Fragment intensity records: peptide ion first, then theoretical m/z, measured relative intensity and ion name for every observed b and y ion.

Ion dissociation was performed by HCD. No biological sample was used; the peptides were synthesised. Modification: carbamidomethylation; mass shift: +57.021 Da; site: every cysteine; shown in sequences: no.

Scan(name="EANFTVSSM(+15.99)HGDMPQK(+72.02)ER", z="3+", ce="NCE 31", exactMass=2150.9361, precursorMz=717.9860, mz_values=[1316.572, 1177.494, 1169.537, 1032.478, 976.435, 975.456, 919.414, 860.429, 845.880, 836.378, 795.356, 745.822, 729.389, 662.314, 658.790, 585.272, 504.278, 430.718, 315.130, 304.162, 201.087, 175.119], intensity_values=[0.022, 0.035, 0.174, 0.704, 0.177, 0.102, 0.318, 0.183, 1.000, 0.149, 0.748, 0.897, 0.760, 0.030, 0.101, 0.366, 0.075, 0.085, 0.400, 0.234, 0.321, 0.717], label=["y10", "b11", "y9", "y8", "y16 2+", "y7", "y15 2+", "y6", "y14 2+", "b8", "y13 2+", "y12 2+", "y5", "b6", "y10 2+", "y9 2+", "y3", "y6 2+", "b3", "y2", "b2", "y1"])

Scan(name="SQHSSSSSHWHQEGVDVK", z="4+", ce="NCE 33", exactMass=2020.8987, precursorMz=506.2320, mz_values=[1111.455, 1097.537, 925.376, 911.458, 888.870, 781.822, 774.399, 704.834, 701.285, 688.790, 661.318, 646.341, 624.761, 617.802, 602.943, 592.916, 556.231, 549.272, 527.221, 521.550, 517.298, 502.543, 463.192, 460.277, 459.529, 456.233, 440.189, 416.843, 361.208, 353.157, 307.630, 246.181, 216.098, 181.108, 147.113], intensity_values=[0.051, 0.049, 0.047, 0.073, 0.038, 0.279, 0.052, 0.051, 0.023, 0.062, 0.036, 0.073, 0.077, 0.028, 0.101, 0.092, 0.049, 0.054, 0.033, 0.204, 0.156, 0.035, 0.025, 0.022, 0.023, 0.038, 0.090, 0.021, 0.146, 0.138, 0.019, 1.000, 0.183, 0.124, 0.489], label=["b10", "y9", "b9", "y8", "b16 2+", "b14 2+", "y7", "y12 2+", "b7", "b12 2+", "y11 2+", "y6", "b11 2+", "y10 2+", "y16 3+", "b16 3+", "b10 2+", "y9 2+", "b5", "b14 3+", "y5", "b13 3+", "b9 2+", "y4", "b12 3+", "y8 2+", "b4", "b11 3+", "y3", "b3", "b6 2+", "y2", "b2", "y3 2+", "y1"])

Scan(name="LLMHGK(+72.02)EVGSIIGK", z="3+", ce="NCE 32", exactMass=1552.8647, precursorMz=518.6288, mz_values=[1237.661, 1196.663, 1124.577, 1059.604, 1037.545, 1002.583, 980.523, 881.455, 802.467, 752.412, 720.898, 704.387, 673.424, 664.356, 598.835, 574.356, 562.792, 552.296, 517.334, 501.795, 495.275, 490.765, 441.231, 430.302, 376.710, 358.216, 337.216, 317.218, 287.682, 276.652, 248.141, 227.175, 215.655, 204.134, 159.113, 147.113], intensity_values=[0.059, 0.045, 0.113, 0.255, 0.016, 0.031, 0.030, 0.476, 0.154, 0.234, 0.387, 0.001, 0.258, 0.525, 0.413, 1.000, 0.022, 0.031, 0.222, 0.004, 0.057, 0.025, 0.245, 0.118, 0.114, 0.011, 0.020, 0.550, 0.006, 0.002, 0.007, 0.292, 0.018, 0.809, 0.001, 0.193], label=["b11", "y11", "b10", "y10", "b9", "y9", "b8", "b7", "y8", "b6", "y13 2+", "b13 2+", "y7", "y12 2+", "y11 2+", "y6", "b10 2+", "b5", "y5", "y9 2+", "b4", "b8 2+", "b7 2+", "y4", "b6 2+", "b3", "y7 2+", "y3", "y6 2+", "b5 2+", "b4 2+", "b2", "y4 2+", "y2", "y3 2+", "y1"])